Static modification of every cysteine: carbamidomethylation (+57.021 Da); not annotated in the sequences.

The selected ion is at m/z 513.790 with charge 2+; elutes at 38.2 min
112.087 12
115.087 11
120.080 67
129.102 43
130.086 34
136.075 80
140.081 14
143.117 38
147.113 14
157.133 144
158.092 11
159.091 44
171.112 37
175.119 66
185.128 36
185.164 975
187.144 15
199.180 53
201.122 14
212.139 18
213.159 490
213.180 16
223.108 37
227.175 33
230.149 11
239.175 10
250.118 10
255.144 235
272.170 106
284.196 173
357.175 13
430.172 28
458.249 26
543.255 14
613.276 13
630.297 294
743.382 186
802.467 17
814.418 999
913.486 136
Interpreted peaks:
ion	m/z
y1 +R	175.119
y2 +P	272.170
y3 +W	458.249
y5 +DG	630.297
y6 +I	743.382
y7 +A	814.418
y8 +V	913.486
b2 +IV	213.159
b3 +A	284.196
y1-NH3	158.092
y2-NH3	255.144
y5-NH3	613.276
a2	185.164
internal-VA-CO	143.117
internal-AI-CO	157.133
internal-VA	171.112
internal-AI	185.128
internal-AIDG	357.175
imm(R-NH3)	112.087
imm(W)	159.091
Putative IDs: {"IVAIDGWPR": 0.99}
Modified residues: none
Chemical formula: C48H75N13O12
Monoisotopic mass: 1025.5658 Da
Bond coverage: 7 of 8
Source protein: Exosome complex exonuclease RRP44 (DIS3, Q9Y2L1)
Protein positions: 399-407

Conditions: Sampled organism(s): Homo sapiens. Sample conditions: run type: fraction series; strain: HCCLM3; material: cells; health: hepatocellular carcinoma; method: Q Exactive, data-dependent LC-MS/MS. Fragmentation type: HCD.